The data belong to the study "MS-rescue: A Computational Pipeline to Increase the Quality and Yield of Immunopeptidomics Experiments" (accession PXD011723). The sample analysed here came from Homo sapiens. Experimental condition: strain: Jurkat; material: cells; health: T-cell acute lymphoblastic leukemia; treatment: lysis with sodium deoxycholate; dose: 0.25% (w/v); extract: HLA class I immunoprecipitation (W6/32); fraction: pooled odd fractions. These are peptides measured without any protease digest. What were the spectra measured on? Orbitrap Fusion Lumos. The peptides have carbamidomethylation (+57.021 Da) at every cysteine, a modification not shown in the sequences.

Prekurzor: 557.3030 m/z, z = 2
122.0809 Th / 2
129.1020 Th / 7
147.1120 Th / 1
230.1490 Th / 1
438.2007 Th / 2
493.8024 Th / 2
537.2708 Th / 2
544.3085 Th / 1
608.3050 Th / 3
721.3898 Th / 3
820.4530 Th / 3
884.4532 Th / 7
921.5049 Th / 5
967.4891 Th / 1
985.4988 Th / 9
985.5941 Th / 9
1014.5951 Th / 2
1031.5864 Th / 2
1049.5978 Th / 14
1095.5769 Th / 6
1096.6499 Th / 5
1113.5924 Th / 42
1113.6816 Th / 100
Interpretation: KTYLAVGSM[Oxidation]K
Assignment confidence: fairly high
Theoretical neutral mass: 1112.5900 Da | Matched intensity: 38% | Cleavages seen: 8 of 9 | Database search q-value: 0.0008 | Measured neutral mass: 1112.591 Da
Peak annotations: [(147.1120, "y1"), (438.2007, "y4"), (537.2708, "y5"), (608.3050, "y6"), (721.3898, "y7"), (884.4532, "y8"), (985.4988, "y9"), (230.1490, "b2"), (820.4530, "b8"), (967.4891, "b9"), (129.1020, "y1-H2O"), (544.3085, "y6-CH4SO"), (921.5049, "y9-CH4SO"), (1113.5924, "p")]